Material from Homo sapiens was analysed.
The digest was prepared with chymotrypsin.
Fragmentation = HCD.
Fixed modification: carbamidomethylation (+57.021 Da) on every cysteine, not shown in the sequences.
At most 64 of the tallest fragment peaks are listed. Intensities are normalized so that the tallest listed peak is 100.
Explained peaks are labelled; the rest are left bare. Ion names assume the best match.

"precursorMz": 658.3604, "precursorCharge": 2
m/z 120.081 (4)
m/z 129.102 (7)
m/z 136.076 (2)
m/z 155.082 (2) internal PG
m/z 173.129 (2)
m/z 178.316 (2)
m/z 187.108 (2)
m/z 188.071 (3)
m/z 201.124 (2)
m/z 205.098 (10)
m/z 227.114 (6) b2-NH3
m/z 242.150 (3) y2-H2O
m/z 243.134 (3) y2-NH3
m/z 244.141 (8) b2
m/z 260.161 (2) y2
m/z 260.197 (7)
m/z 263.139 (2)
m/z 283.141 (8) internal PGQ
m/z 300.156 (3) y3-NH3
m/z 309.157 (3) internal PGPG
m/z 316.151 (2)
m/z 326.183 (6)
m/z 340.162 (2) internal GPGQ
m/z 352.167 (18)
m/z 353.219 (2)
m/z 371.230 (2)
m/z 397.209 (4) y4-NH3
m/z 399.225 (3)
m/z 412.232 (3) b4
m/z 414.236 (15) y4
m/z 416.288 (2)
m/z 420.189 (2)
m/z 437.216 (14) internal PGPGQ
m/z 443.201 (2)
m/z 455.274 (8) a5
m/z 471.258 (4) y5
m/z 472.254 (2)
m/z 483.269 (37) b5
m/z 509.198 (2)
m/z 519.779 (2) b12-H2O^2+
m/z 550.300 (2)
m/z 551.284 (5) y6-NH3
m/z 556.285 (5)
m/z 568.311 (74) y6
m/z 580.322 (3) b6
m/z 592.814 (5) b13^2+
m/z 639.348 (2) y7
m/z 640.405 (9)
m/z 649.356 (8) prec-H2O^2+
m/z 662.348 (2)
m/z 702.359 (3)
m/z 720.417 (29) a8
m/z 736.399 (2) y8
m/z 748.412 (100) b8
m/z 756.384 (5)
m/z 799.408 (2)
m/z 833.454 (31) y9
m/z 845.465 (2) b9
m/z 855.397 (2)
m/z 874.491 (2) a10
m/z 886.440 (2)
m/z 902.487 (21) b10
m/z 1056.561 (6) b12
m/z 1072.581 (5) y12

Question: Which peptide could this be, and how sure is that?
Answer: SRPAAPPAPGPGQL
ID confidence: 99%

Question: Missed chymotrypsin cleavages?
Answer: Zero.